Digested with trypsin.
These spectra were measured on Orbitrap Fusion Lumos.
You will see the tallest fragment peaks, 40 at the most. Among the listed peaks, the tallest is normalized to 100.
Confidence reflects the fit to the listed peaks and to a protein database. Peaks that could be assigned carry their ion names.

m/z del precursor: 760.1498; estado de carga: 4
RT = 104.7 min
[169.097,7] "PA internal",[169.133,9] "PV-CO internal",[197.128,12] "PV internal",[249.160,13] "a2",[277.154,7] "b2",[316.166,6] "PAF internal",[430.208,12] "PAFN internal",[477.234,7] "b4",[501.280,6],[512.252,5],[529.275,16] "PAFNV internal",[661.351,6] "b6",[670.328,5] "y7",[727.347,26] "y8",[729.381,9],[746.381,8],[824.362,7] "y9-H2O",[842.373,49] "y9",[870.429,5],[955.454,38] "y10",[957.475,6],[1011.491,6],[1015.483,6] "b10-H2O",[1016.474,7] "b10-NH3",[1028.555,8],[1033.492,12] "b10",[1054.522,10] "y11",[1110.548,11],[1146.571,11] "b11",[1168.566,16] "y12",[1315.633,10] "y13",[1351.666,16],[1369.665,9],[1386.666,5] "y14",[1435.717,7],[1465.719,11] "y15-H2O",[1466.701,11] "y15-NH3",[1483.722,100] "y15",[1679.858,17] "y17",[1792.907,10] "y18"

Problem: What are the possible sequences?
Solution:
- YIAELAGNSNIVLPVPAFNVIN(deam)GGSHAGNK	0.99

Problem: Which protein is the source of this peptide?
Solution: Enolase (g.32430, A0A1B6FWI2, Cuerna arida), residues 40 to 69.

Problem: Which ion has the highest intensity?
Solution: Ion: y15. m/z: 1483.722. Corresponds to the last 15 residues (PAFNVINGGSHAGNK), charge 1+.